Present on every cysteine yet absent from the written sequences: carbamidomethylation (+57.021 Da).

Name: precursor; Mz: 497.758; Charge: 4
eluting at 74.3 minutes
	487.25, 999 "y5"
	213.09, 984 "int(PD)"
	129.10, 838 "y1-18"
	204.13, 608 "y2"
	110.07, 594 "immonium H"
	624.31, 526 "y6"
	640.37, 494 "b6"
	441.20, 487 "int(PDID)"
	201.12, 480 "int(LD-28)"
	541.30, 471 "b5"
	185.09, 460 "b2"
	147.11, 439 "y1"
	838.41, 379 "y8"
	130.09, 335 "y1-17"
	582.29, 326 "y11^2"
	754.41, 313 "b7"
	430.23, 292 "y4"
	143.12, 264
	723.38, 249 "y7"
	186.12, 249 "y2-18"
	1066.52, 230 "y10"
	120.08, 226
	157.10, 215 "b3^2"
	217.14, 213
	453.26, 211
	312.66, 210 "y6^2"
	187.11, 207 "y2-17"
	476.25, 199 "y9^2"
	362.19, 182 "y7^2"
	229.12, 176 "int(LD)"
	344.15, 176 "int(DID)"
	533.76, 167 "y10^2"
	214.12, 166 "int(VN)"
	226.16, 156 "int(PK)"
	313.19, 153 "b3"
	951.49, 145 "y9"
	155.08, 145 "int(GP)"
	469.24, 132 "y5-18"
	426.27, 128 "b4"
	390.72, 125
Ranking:
  SPKLDVNAPDIDVHGPEGK | very high
PTMs: none
Chemical formula: C86H138N24O30
Monoisotopic mass: 1987.0011 Da
From protein: AHNAK nucleoprotein (Ahnak, E9Q616)
Location: 2985-3003
Protein's organism: Mus musculus
Observed mass: 1987.003 Da
Residues whose order the peaks leave open: S1-P2, P16-E17

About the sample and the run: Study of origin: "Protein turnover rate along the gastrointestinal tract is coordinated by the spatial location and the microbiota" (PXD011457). Sample origin: Mus musculus. Sample conditions: fraction: SAX fraction pH 11. Protease used: trypsin. Fragmentation | HCD.